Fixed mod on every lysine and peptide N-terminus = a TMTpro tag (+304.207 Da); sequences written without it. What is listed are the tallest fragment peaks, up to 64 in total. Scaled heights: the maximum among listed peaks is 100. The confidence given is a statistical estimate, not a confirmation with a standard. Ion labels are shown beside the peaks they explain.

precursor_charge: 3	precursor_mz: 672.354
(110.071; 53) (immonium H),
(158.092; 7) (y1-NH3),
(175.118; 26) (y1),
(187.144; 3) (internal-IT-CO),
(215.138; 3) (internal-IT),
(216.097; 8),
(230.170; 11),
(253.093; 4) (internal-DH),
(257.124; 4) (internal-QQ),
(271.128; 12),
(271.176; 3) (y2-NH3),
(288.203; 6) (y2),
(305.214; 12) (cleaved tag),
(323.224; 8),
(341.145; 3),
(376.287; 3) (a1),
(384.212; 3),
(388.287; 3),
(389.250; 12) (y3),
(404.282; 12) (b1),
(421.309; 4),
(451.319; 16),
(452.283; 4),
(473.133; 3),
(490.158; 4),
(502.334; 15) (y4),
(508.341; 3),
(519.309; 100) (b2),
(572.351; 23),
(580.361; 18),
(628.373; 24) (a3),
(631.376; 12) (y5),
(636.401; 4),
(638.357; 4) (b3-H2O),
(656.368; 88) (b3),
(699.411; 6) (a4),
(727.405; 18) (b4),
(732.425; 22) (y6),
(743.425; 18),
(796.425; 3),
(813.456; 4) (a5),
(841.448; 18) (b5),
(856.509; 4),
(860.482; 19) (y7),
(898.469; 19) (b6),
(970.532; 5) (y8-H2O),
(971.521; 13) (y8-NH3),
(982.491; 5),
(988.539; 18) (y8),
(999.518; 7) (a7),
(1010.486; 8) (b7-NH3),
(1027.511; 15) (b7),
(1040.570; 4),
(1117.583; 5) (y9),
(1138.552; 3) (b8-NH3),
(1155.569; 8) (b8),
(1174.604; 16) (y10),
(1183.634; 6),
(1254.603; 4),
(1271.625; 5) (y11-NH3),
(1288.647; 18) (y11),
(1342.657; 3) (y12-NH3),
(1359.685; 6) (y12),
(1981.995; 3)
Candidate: VDHANGEQQTEITLR (near certain)
Explained intensity: 78%
Bond coverage: 14 of 14
Protein match: Fermitin family homolog 1 (Fermt1, P59113)
Position in protein: 18-32
Protein's organism: Mus musculus
Residues the ladder does not order: none

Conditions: Sample species: Mus musculus. Conditions of this sample: strain: C57BL/6J; genotype: wild type; mixed in run: ages 6, 15, 24 and 30 months. The enzyme used for digestion was trypsin. For these measurements the instrument was Orbitrap Fusion Lumos.